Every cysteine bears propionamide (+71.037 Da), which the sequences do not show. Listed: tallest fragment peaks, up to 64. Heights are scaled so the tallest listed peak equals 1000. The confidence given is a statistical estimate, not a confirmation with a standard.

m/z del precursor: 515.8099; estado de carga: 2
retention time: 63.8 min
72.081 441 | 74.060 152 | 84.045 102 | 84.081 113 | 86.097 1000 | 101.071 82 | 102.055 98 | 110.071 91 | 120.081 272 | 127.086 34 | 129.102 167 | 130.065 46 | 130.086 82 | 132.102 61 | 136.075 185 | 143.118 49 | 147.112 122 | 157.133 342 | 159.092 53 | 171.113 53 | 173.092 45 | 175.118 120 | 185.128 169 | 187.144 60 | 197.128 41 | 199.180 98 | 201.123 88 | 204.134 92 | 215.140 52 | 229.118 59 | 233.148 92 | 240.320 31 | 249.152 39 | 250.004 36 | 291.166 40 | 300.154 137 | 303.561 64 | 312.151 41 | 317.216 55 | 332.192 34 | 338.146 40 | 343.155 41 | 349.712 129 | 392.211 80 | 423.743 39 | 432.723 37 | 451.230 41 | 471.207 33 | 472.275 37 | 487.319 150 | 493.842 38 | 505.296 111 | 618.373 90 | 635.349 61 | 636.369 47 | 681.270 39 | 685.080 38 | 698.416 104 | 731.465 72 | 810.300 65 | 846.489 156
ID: ALDLLLTSGK
Confidence: firm
Elemental formula: C46H83N11O15 | Error: -1.7 ppm | Cleavages seen: 8 of 9 | Residues whose order the peaks leave open: A1-L2
Annotation: 74.060 -> immonium T; 84.081 -> immonium K-NH3; 86.097 -> immonium L/I; 129.102 -> y1-H2O; 130.086 -> y1-NH3; 147.112 -> y1; 157.133 -> a2; 185.128 -> b2; 204.134 -> y2; 291.166 -> y3; 300.154 -> b3; 392.211 -> y4; 423.743 -> y8++; 505.296 -> y5; 618.373 -> y6; 731.465 -> y7; 846.489 -> y8

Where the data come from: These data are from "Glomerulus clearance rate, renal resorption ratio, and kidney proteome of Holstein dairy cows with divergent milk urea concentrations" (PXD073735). The analysed material came from Bos taurus. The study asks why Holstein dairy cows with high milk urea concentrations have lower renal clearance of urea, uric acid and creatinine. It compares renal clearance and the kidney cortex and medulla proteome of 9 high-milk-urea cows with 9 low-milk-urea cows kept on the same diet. Sample details: strain: German Holstein; material: kidney cortex and medulla; medium: total mixed ration, 15% crude protein. Peptides were generated by digestion with trypsin. Spectra from Q Exactive HF.